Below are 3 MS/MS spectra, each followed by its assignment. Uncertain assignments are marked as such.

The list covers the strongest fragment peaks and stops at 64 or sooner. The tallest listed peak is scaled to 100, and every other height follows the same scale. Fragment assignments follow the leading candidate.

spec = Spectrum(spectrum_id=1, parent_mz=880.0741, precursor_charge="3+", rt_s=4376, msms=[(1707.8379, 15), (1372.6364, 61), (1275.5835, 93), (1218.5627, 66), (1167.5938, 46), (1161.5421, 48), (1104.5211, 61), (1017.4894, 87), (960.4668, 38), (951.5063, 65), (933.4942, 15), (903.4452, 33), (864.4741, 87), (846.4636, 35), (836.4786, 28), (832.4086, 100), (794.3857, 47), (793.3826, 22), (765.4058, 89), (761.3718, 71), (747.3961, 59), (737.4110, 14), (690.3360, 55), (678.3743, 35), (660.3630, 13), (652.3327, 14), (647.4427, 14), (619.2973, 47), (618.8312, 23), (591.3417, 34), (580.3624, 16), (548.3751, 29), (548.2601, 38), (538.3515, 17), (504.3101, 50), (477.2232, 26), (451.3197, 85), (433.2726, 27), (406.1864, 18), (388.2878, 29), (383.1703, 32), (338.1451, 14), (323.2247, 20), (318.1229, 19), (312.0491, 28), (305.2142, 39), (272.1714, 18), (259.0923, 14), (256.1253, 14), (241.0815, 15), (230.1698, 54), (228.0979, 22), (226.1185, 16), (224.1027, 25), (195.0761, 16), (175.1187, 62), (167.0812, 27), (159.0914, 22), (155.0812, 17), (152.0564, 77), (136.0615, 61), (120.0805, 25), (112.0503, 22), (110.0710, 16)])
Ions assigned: imm(F) (120.0805), int(PG) (155.0812), y1 (175.1187), whole tag (305.2142), y2-NH3 (318.1229), y3 (406.1864), b2 (433.2726), y4 (477.2232), b3 (504.3101), y5 (548.2601), b4 (591.3417), y6 (619.2973), b5-H2O (660.3630), b5 (678.3743), y7 (690.3360), a6 (737.4110), b6-H2O (747.3961), y8 (761.3718), b6 (765.4058), y9 (832.4086), a7 (836.4786), b7-H2O (846.4636), b7 (864.4741), y10 (903.4452), b8-H2O (933.4942), b8 (951.5063), y11 (960.4668), y12 (1017.4894), y13 (1104.5211), y14 (1161.5421), b10-H3PO4 (1167.5938), y15 (1218.5627), y16 (1275.5835), y17 (1372.6364), b18-H3PO4 (1707.8379)
Shortlist:
1. [TMTpro]-GAASSSVSFS[Phospho]PGGGSGGAAAAAAAAC[Carbamidomethyl]R with an M+1 precursor [0.98]
Modified residues: a TMTpro tag on the N-terminus, phosphorylation on S10 and carbamidomethylation on C26
Formula: C98[13C]7H171N32[15N]2O41PS
Monoisotopic mass: 2636.1975 Da
Matched intensity: 67%
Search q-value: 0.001

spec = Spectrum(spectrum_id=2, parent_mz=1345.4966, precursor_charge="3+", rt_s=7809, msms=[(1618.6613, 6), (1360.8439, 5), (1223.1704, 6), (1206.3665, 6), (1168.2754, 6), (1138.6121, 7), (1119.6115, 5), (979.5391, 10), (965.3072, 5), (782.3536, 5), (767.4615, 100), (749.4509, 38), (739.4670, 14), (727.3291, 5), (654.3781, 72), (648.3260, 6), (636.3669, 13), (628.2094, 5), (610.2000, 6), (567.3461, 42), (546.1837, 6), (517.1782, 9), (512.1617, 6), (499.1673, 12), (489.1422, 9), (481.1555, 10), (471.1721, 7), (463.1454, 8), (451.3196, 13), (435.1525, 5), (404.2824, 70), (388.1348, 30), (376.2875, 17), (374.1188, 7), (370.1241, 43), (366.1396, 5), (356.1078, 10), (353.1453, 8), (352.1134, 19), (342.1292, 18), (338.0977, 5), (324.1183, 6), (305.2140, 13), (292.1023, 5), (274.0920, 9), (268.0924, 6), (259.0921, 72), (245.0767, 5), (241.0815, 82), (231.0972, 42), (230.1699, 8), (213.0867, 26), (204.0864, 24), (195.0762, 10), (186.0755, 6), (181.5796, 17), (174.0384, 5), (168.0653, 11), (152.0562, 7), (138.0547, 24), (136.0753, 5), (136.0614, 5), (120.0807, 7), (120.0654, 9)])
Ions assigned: y1 (120.0654), imm(F) (120.0807), imm(Y) (136.0753), int(PD) (213.0867), y2-H2O (231.0972), int(EE-H2O) (241.0815), int(ED) (245.0767), int(EE) (259.0921), whole tag (305.2140), int(EED-H2O) (356.1078), int(EEE-H2O) (370.1241), int(EED) (374.1188), a1 (376.2875), int(EEE) (388.1348), b1 (404.2824), int(DEED) (489.1422), int(EEEE) (517.1782), b2 (567.3461), b3-H2O (636.3669), b3 (654.3781), a4 (739.4670), b4-H2O (749.4509), b4 (767.4615), b6 (979.5391), b11 (1618.6613)
Shortlist:
1. [TMTpro]-VYSLPDGT[Phospho]FS[Phospho]SEEDEEDEEEEEEEEEEEET with an M+2 precursor [0.20]
2. [TMTpro]-VYSLPDGT[Phospho]FSS[Phospho]EEDEEDEEEEEEEEEEEET with an M+2 precursor [0.15]
3. [TMTpro]-VYSLPDGT[Phospho]FSSEEDEEDEEEEEEEEEEEET[Phospho] with an M+2 precursor [0.15]
4. [TMTpro]-VYSLPDGTFS[Phospho]S[Phospho]EEDEEDEEEEEEEEEEEET with an M+2 precursor [0.15]
5. none of these [0.35]

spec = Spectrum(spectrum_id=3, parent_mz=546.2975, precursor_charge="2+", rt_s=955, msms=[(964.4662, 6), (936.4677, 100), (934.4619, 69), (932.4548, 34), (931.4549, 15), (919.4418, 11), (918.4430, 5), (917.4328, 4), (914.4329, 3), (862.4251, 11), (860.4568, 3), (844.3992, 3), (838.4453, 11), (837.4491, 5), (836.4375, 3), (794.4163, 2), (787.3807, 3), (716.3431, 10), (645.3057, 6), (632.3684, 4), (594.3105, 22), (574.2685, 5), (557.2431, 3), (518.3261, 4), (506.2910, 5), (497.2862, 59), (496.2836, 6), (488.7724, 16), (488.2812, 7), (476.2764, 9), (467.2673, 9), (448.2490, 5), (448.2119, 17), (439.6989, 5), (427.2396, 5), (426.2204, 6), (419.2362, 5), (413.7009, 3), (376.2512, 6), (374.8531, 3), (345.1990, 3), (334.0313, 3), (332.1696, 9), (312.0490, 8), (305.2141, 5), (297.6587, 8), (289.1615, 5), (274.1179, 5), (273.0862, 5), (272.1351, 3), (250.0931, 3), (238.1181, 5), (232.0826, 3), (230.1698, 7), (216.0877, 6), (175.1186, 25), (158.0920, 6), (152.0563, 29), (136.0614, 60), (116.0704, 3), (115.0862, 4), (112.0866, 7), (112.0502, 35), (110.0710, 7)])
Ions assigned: imm(R-NH3) (112.0866), y1-NH3 (158.0920), y1 (175.1186), y3-NH3 (272.1351), y3 (289.1615), whole tag (305.2141), b1 (376.2512), b3 (518.3261), y8-NH3 (557.2431), y8 (574.2685), b5 (632.3684), y9 (645.3057), y10 (716.3431), b9 (860.4568)
Shortlist:
1. [TMTpro]-AAAGGGGGGGR [0.90]
Modified residues: a TMTpro tag on the N-terminus
Formula: C37[13C]7H75N15[15N]2O15
Monoisotopic mass: 1090.5804 Da
Matched intensity: 12%
Specificity: one end was not made by the enzyme

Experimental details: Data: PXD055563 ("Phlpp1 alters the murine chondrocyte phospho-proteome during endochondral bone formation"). The sample material stems from Mus musculus. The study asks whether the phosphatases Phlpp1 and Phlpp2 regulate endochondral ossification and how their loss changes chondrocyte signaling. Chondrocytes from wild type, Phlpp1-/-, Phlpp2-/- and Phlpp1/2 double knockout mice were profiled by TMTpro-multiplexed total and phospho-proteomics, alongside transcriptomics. Conditions of this sample: material: chondrocytes; extract: phosphopeptide enriched (Fe-NTA); fraction: 06. Digestion was done with trypsin. Instrument for these spectra: Orbitrap Fusion Lumos.